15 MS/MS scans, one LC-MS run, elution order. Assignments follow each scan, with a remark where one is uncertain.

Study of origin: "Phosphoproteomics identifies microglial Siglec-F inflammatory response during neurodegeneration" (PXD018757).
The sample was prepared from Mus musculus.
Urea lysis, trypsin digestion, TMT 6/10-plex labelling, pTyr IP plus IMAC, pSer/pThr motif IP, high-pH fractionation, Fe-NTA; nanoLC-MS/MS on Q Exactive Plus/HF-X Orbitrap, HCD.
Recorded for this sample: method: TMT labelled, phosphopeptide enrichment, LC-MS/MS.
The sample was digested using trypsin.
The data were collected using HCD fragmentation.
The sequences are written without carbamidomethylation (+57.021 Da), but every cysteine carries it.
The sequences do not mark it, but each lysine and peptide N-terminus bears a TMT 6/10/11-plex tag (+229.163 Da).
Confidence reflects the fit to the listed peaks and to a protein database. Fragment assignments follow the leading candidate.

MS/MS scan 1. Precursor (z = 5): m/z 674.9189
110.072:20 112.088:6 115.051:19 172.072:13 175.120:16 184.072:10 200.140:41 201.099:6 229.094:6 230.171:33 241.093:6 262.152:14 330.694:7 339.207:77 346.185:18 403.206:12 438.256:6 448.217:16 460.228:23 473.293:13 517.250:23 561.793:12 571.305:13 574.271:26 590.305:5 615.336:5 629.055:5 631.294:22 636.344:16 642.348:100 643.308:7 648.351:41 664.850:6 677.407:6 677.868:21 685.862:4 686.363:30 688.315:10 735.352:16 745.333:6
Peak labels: {"H immonium": 110.07, "R-NH3 immonium": 112.09, "int. GGG": 172.07, "y1": 175.12, "int. GGGG": 229.09, "tag ion": 230.17, "b4-H3PO4++": 339.21, "y4": 346.19, "y5": 403.21, "b6-H3PO4++": 438.26, "y6": 460.23, "y7": 517.25, "y8": 574.27, "y9": 631.29, "b4-H3PO4": 677.41, "y10": 688.32, "y11": 745.33}
Potential peptides:
1) RAHT(ph)PTPGIYMGRPTHSGGGGGGGGGGGGGGGGGGR, 0.85
PTMs: phosphorylation on T4; Source protein: Transformer-2 protein homolog alpha (Tra2a, E9QP00); Organism: Mus musculus; Measured neutral mass: 3369.558 Da; Stretches of unproven order: R1-G25

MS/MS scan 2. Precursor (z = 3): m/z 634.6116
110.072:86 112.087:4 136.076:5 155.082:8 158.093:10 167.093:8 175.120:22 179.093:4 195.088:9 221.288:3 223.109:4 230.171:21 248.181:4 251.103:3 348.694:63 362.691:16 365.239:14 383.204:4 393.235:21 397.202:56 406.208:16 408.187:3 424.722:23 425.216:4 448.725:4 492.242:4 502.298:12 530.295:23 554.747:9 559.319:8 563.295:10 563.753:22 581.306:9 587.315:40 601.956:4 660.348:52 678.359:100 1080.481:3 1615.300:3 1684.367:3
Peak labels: {"H immonium": 110.07, "R-NH3 immonium": 112.09, "Y immonium": 136.08, "int. PG": 155.08, "y1-NH3": 158.09, "int. HG-CO": 167.09, "y1": 175.12, "int. HG": 195.09, "int. SY-CO": 223.11, "tag ion": 230.17, "int. SY": 251.10, "b4++": 362.69, "a1": 365.24, "b1": 393.24, "b5++": 406.21, "y3-NH3": 408.19, "y3": 425.22, "a2": 502.30, "b2": 530.30, "a3": 559.32, "y5-H2O": 563.30, "b8-H3PO4++": 563.75, "y5": 581.31, "b3": 587.32, "precursor-H3PO4+++": 601.96, "y6-H2O": 660.35, "y6": 678.36, "y10-H3PO4": 1080.48}
Potential peptides:
1) YHGHSMS(ph)DPGVSYR, 0.98
PTMs: phosphorylation on S7; Source protein: Pyruvate dehydrogenase E1 component subunit alpha, somatic form, mitochondrial (Pdha1, P35486); Organism: Mus musculus; Measured neutral mass: 1900.813 Da; Stretches of unproven order: M6-D8, G10-V11, S12-Y13

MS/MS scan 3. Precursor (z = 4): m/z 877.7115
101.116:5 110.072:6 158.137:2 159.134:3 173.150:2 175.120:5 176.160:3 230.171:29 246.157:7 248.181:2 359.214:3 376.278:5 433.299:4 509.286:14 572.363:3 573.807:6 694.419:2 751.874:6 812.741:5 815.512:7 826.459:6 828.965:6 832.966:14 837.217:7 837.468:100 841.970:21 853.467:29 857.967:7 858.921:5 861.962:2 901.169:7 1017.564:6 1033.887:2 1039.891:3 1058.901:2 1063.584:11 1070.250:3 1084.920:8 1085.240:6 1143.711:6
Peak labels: {"tag ion": 230.17, "b1": 359.21, "y1": 376.28, "b5++": 509.29, "b6++": 573.81, "b10-H3PO4++": 751.87, "b12-H3PO4++": 858.92, "b5": 1017.56, "y6-CH4SO": 1143.71}
Potential peptides:
1) EGKEDEAS(ph)TDVDEKPKETM(ox)K, 0.55
2) EGKEDEAST(ph)DVDEKPKETM(ox)K, 0.30
The fragments leave the site open.
Source protein: Monocarboxylate transporter 1 (Slc16a1, P53986); Organism: Mus musculus; Measured neutral mass: 3506.817 Da

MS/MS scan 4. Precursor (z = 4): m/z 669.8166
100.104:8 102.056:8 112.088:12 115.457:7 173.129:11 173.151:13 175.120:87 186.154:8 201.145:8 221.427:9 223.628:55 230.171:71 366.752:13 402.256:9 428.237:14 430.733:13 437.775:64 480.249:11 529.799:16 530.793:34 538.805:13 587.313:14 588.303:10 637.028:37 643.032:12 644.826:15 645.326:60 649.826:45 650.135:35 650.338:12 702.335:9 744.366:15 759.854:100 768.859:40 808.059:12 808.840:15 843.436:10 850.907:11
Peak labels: {"R-NH3 immonium": 112.09, "y1": 175.12, "y3++": 223.63, "tag ion": 230.17, "b2": 402.26, "y3-H2O": 428.24, "y7++": 430.73, "b4++": 437.78, "b6-H3PO4++": 529.80, "y9++": 530.79, "b7-H3PO4++": 587.31, "y10++": 588.30, "b8-H3PO4++": 644.83, "precursor-H3PO4++++": 645.33, "b9-H3PO4++": 702.34, "y6-NH3": 744.37, "b10-H3PO4++": 759.85, "b10++": 808.84, "y7-NH3": 843.44}
Potential peptides:
1) TAKDS(ph)DDDDDVTVTVDRDR, 0.95
PTMs: phosphorylation on S5; Source protein: Syntaxin-1A (Stx1a, O35526); Organism: Mus musculus; Measured neutral mass: 2675.237 Da; Stretches of unproven order: T1-A2, K3-D4, S5-D9, V11-T12, V13-D16, R17-D18

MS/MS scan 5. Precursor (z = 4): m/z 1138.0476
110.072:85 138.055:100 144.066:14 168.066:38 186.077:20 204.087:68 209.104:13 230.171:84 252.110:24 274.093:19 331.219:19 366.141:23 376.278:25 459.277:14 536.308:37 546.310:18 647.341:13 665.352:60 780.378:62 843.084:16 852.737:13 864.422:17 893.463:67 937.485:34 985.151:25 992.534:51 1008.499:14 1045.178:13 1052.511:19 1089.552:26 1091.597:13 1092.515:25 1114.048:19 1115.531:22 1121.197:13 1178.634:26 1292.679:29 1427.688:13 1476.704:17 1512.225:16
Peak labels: {"H immonium": 110.07, "int. AH": 209.10, "tag ion": 230.17, "int. NH": 252.11, "b1": 331.22, "y1": 376.28, "b2": 459.28, "y2": 536.31, "b3": 546.31, "y3-H2O": 647.34, "y3": 665.35, "y4": 780.38, "b17+++": 852.74, "y5": 893.46, "b6": 937.49, "y6": 992.53, "b7": 1052.51, "y7": 1091.60, "y8": 1178.63, "y9": 1292.68}
Potential peptides:
1) TQSIYDDKNHRES(ph)NSNQCVYAAHNSVVIDECK, 0.55
2) TQSIYDDKNHRESNS(ph)NQCVYAAHNSVVIDECK, 0.40
The fragments leave the site open.
Measured neutral mass: 4548.161 Da

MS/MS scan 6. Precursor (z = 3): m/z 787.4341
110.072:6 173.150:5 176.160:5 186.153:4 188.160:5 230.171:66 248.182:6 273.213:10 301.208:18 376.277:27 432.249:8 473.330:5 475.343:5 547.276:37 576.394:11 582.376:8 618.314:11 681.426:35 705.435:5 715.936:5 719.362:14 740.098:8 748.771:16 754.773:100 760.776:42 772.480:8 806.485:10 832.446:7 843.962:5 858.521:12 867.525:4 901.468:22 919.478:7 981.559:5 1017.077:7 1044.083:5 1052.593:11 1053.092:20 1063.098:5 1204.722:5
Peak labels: {"tag ion": 230.17, "a1": 273.21, "b1": 301.21, "y1": 376.28, "b2": 432.25, "y2": 475.34, "b3": 547.28, "y3": 576.39, "y6++": 582.38, "b4": 618.31, "y8++": 681.43, "y4": 705.44, "y9-H3PO4++": 715.94, "b5": 719.36, "precursor-H3PO4+++": 754.77, "y10-H3PO4++": 772.48, "y5": 806.49, "b6": 832.45, "b12-H3PO4++": 843.96, "y12-H3PO4++": 858.52, "b7-H3PO4": 901.47, "y14-H3PO4++": 981.56}
Potential peptides:
1) AMDATLS(ph)PTKTETVK, 0.95
PTMs: phosphorylation on S7; Source protein: Microtubule-actin cross-linking factor 1, isoforms 1/2/3/4 (Macf1, Q9QXZ0); Organism: Mus musculus; Measured neutral mass: 2359.280 Da; Stretches of unproven order: P8-T9

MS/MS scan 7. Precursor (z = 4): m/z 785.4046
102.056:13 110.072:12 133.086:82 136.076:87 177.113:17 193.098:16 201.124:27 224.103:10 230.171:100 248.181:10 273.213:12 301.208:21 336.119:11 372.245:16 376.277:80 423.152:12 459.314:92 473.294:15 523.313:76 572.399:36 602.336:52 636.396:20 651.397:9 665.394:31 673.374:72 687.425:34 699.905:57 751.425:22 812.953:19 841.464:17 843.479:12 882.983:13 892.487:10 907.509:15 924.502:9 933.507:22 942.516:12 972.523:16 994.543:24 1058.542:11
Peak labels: {"E immonium": 102.06, "Y immonium": 136.08, "int. TV": 201.12, "tag ion": 230.17, "a1": 273.21, "b1": 301.21, "int. GYD": 336.12, "b2": 372.25, "y1": 376.28, "int. SGYD": 423.15, "y2-CH4SO": 459.31, "b3": 473.29, "y2": 523.31, "y3-CH4SO": 572.40, "b4": 602.34, "y3": 636.40, "b9++": 665.39, "b5": 673.37, "y4-CH4SO": 687.43, "b10-H3PO4++": 699.91, "y4": 751.43, "b12-H3PO4++": 812.95, "b13-H3PO4++": 841.46, "b7": 843.48, "y6-CH4SO": 907.51, "b15-H3PO4++": 942.52, "b8": 972.52, "y7-CH4SO": 994.54, "y7": 1058.54}
Potential peptides:
1) AATEALGEKS(ph)PEGTTVSGYDIM(ox)K, 0.99
PTMs: phosphorylation on S10 and oxidation on M22; Source protein: Myosin phosphatase Rho-interacting protein (Mprip, P97434); Organism: Mus musculus; Measured neutral mass: 3137.589 Da; Stretches of unproven order: L6-G7, S10-V16, S17-Y19

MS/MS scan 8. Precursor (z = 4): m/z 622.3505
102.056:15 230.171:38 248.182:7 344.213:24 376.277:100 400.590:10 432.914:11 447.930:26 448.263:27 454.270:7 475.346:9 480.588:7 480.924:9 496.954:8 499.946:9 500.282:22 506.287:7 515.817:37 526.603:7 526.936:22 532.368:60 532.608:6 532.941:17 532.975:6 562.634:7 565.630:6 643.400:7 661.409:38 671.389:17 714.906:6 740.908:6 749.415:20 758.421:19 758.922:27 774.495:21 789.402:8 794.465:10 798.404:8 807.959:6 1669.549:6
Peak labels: {"E immonium": 102.06, "tag ion": 230.17, "y1": 376.28, "y2": 475.35, "b8+++": 480.59, "b8+++ M+1": 480.92, "b2-NH3": 500.28, "b5-H3PO4++": 515.82, "y3": 532.37, "y4-H2O": 643.40, "y4": 661.41, "b8-H3PO4++": 671.39, "b9-H3PO4++": 714.91, "b10-H3PO4++": 758.42, "b10-H3PO4++ M+1": 758.92, "y5": 774.50, "b10-H2O++": 798.40, "b11-H3PO4++": 807.96}
Potential peptides:
1) RMSKS(ph)PVDSSVLEGVK, 0.95
2) RMS(ph)KSPVDSSVLEGVK, 0.05
The fragments leave the site open.
PTMs: phosphorylation on S5; Source protein: PEX5-related protein (Pex5l, Q8C437); Organism: Mus musculus; Measured neutral mass: 2485.373 Da; Stretches of unproven order: R1-D8, S9-V11

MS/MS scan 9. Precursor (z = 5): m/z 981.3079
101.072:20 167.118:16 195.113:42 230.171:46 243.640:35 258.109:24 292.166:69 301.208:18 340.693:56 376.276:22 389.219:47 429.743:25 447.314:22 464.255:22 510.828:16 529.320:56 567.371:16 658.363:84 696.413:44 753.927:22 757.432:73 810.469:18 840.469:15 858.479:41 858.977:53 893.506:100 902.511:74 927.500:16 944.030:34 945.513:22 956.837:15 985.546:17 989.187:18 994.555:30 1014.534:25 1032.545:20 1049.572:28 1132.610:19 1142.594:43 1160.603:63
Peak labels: {"Q immonium": 101.07, "int. PP-CO": 167.12, "int. PP": 195.11, "tag ion": 230.17, "int. QE": 258.11, "int. PPP": 292.17, "b1": 301.21, "y1": 376.28, "int. PPPP": 389.22, "y2": 447.31, "y5++": 510.83, "b3": 529.32, "y6++": 567.37, "b4": 658.36, "y8++": 696.41, "y9++": 753.93, "b5": 757.43, "y10++": 810.47, "b6-H2O": 840.47, "b6": 858.48, "y12-H2O++": 893.51, "y12++": 902.51, "b7-H2O": 927.50, "y13-H3PO4++": 944.03, "b7": 945.51, "y14-H3PO4++": 994.56, "b8-H2O": 1014.53, "b8": 1032.55, "a9": 1132.61, "b9-H2O": 1142.59, "b9": 1160.60}
Potential peptides:
1) ALDEVTSSQPPPPPPPPPPTQEAQETT(ph)PSLDEELSKEAK, 0.65
2) ALDEVTSSQPPPPPPPPPPTQEAQETTPS(ph)LDEELSKEAK, 0.20
The fragments leave the site open.
Source protein: Drebrin (Dbn1, Q9QXS6); Organism: Mus musculus; Measured neutral mass: 4901.503 Da

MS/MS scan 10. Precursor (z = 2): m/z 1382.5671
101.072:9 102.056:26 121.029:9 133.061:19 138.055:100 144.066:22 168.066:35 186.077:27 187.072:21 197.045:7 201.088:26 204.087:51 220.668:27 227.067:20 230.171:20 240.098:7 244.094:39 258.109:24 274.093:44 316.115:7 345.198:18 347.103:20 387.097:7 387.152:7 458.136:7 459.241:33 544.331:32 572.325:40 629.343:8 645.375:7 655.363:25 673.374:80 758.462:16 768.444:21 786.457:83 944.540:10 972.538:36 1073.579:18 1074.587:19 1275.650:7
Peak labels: {"E immonium": 102.06, "y1": 133.06, "int. GE": 187.07, "int. AE": 201.09, "tag ion": 230.17, "int. AGE-H2O": 240.10, "y2-H2O": 244.09, "int. AGE": 258.11, "y3-NH3": 316.12, "b1": 345.20, "int. CDA": 347.10, "int. AGEE": 387.15, "b2": 459.24, "a3": 544.33, "b3": 572.33, "a4": 645.38, "b4-H2O": 655.36, "b4": 673.37, "a5": 758.46, "b5-H2O": 768.44, "b5": 786.46, "a6": 944.54, "b6": 972.54, "b7": 1073.58, "b7 M+1": 1074.59, "b9": 1275.65}
Potential peptides:
1) DNLTLWTSDS(ph)AGEECDAAEGAEN, 0.80
2) DNLTLWTS(ph)DSAGEECDAAEGAEN, 0.10
The fragments leave the site open.
Source protein: 14-3-3 protein theta (Ywhaq, P68254); Organism: Mus musculus; Measured neutral mass: 2763.120 Da

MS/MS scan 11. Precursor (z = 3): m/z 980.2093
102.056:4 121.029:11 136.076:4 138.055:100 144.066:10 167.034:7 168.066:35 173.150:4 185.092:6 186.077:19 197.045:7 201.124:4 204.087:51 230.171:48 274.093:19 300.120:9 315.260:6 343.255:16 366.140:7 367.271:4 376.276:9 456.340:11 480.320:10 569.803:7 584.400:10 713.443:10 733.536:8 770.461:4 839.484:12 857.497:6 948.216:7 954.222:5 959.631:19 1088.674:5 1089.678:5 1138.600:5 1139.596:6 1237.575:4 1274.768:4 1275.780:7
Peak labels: {"E immonium": 102.06, "tag ion": 230.17, "a1": 315.26, "b1": 343.26, "y2++": 367.27, "y1": 376.28, "b2": 456.34, "y4++": 480.32, "b3": 584.40, "b4": 713.44, "y2": 733.54, "b5": 770.46, "b6-H2O": 839.48, "b6": 857.50, "y4": 959.63, "y5": 1088.67, "y5 M+1": 1089.68, "b9-H3PO4": 1138.60, "b9-H3PO4 M+1": 1139.60, "y7": 1274.77}
Potential peptides:
1) LLQEGSPS(ph)DITTLSVEPEKK, 0.70
2) LLQEGS(ph)PSDITTLSVEPEKK, 0.25
The fragments leave the site open.
Source protein: Nuclear receptor coactivator 1 (Ncoa1, P70365); Organism: Mus musculus; Measured neutral mass: 2937.606 Da

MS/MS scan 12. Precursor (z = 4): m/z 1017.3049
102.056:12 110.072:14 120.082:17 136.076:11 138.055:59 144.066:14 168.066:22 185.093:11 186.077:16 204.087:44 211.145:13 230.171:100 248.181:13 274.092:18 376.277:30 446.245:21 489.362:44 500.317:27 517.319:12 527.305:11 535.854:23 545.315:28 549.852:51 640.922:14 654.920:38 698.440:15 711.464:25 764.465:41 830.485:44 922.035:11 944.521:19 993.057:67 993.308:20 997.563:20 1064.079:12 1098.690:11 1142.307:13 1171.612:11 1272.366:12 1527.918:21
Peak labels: {"E immonium": 102.06, "F immonium": 120.08, "int. PS": 185.09, "int. PL": 211.15, "tag ion": 230.17, "y1": 376.28, "b2": 446.25, "y2": 489.36, "b5++": 500.32, "a3": 517.32, "b3-H2O": 527.31, "b3": 545.32, "b6++": 549.85, "b8++": 654.92, "int. PSGVK": 698.44, "b9++": 711.46, "y10++": 764.47, "y5": 830.49, "y13++": 922.04, "b6": 1098.69, "b17-H3PO4++": 1171.61, "y10": 1527.92}
Potential peptides:
1) ESVPKVPLLFS(ph)DEEDSEVPSGVKPEDLK, 0.80
2) ESVPKVPLLFSDEEDS(ph)EVPSGVKPEDLK, 0.05
The fragments leave the site open.
Source protein: WASH complex subunit 2 (Washc2, Q6PGL7); Organism: Mus musculus; Measured neutral mass: 4065.190 Da

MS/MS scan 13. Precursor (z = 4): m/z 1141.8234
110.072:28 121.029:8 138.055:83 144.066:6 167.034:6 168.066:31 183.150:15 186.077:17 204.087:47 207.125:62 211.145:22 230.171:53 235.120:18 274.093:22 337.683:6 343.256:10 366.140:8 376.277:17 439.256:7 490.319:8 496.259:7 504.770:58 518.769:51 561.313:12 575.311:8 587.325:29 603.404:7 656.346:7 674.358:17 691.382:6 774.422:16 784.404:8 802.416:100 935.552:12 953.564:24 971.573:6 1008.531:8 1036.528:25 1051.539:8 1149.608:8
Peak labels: {"H immonium": 110.07, "tag ion": 230.17, "b1": 343.26, "y1": 376.28, "int. PLID": 439.26, "y2": 490.32, "b7++": 518.77, "b8++": 575.31, "b3": 587.33, "y3": 603.40, "b4-H2O": 656.35, "b4": 674.36, "a5": 774.42, "b5-H2O": 784.40, "b5": 802.42, "y7-H3PO4": 953.56, "a7": 1008.53, "b7": 1036.53, "y7": 1051.54, "b8": 1149.61}
Potential peptides:
1) IEDSQPHIPLIDDTDLEEDAALKQNSS(ph)PPSS(ph)LNK, 0.35
2) IEDSQPHIPLIDDTDLEEDAALKQNSS(ph)PPS(ph)SLNK, 0.20
3) IEDSQPHIPLIDDT(ph)DLEEDAALKQNSSPPSS(ph)LNK, 0.10
4) IEDSQPHIPLIDDTDLEEDAALKQNS(ph)SPPSS(ph)LNK, 0.05
The fragments leave the site open.
Measured neutral mass: 4563.264 Da

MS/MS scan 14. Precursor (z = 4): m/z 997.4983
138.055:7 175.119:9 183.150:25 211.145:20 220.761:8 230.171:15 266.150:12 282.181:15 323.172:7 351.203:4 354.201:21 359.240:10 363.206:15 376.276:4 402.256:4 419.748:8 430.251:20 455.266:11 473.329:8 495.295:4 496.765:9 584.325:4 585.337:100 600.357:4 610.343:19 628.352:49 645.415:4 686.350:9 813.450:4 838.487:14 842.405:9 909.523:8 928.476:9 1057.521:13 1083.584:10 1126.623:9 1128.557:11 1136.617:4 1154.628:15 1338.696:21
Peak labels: {"y1": 175.12, "int. PL-CO": 183.15, "int. PL": 211.15, "tag ion": 230.17, "int. APP": 266.15, "int. PLA": 282.18, "int. PPAG": 323.17, "y3": 359.24, "a2": 402.26, "b2": 430.25, "y5": 585.34, "a4": 600.36, "b4-H2O": 610.34, "b4": 628.35, "y7": 813.45, "b6": 838.49, "b7": 909.52, "y8": 928.48, "y9": 1057.52, "b9": 1083.58, "y10": 1128.56, "b10-H2O": 1136.62, "b10": 1154.63, "y12": 1338.70}
Potential peptides:
1) AEPTPLASSAPPAGSLYSS(ph)PVNSSAPLAEDIDPELAR, 0.40
2) AEPTPLASSAPPAGSLYSSPVNSS(ph)APLAEDIDPELAR, 0.10
3) AEPTPLASSAPPAGSLYSSPVNS(ph)SAPLAEDIDPELAR, 0.10
4) AEPTPLASSAPPAGSLYS(ph)SPVNSSAPLAEDIDPELAR, 0.10
The fragments leave the site open.
Measured neutral mass: 3985.964 Da

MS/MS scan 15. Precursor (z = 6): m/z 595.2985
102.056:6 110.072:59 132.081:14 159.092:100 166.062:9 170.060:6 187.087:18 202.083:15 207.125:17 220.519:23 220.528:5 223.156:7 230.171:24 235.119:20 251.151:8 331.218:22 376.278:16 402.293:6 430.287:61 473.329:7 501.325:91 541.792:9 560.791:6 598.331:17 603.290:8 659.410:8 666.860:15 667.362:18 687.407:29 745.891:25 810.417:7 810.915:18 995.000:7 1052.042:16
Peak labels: {"E immonium": 102.06, "H immonium": 110.07, "W immonium": 159.09, "int. PH-CO": 207.13, "int. HL-CO": 223.16, "tag ion": 230.17, "int. PH": 235.12, "int. HL": 251.15, "b1": 331.22, "y1": 376.28, "a2": 402.29, "b2": 430.29, "a3": 473.33, "b3": 501.33, "y6++": 541.79, "y7++": 598.33, "a4": 659.41, "y8++": 666.86, "y8++ M+1": 667.36, "b4": 687.41, "y10++": 745.89, "y11++": 810.42, "y15-NH3++": 995.00}
Potential peptides:
1) TVAWVS(ph)NM(ox)PHLSADIESAHIEREEYK, 0.65
2) TVAWVSNM(ox)PHLS(ph)ADIESAHIEREEYK, 0.25
The fragments leave the site open.
Source protein: Ras/Rap GTPase-activating protein SynGAP (Syngap1, F6SEU4); Organism: Mus musculus; Measured neutral mass: 3565.747 Da